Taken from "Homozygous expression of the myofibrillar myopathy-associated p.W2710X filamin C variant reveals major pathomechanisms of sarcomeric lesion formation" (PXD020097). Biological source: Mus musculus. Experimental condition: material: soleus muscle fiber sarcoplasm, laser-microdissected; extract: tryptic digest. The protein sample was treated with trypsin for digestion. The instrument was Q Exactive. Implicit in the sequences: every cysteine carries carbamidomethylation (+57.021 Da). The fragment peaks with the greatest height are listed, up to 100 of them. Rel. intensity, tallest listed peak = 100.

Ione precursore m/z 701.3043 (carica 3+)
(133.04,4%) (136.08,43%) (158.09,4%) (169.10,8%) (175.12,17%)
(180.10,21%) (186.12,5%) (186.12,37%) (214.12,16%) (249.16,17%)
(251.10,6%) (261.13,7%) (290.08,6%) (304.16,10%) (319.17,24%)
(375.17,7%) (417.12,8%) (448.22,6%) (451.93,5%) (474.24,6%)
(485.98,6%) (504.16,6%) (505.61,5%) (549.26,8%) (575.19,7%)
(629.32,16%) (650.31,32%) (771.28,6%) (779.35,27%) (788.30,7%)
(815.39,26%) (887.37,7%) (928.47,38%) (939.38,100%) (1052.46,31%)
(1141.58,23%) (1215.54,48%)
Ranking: {"NVSADDDAVYICETTEGSR": "confident, 99%"}
Precursor mass error: +0.2 ppm
Matched intensity: 67%
Backbone bonds with an ion: 11 of 18
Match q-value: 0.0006
Observed mass: 2100.891 Da
Residues whose order the peaks leave open: N1-V2, S3-A8, G17-S18
Peak identities: 175.12 (y1), 319.17 (y3), 448.22 (y4), 549.26 (y5), 650.31 (y6), 779.35 (y7), 939.38 (y8), 1052.46 (y9), 1215.54 (y10), 214.12 (b2), 788.30 (b8), 887.37 (b9), 158.09 (y1-NH3), 771.28 (b8-NH3), 186.12 (a2), 290.08 (int. CE), 417.12 (int. ADDD), 133.04 (imm(C(cam))), 136.08 (imm(Y))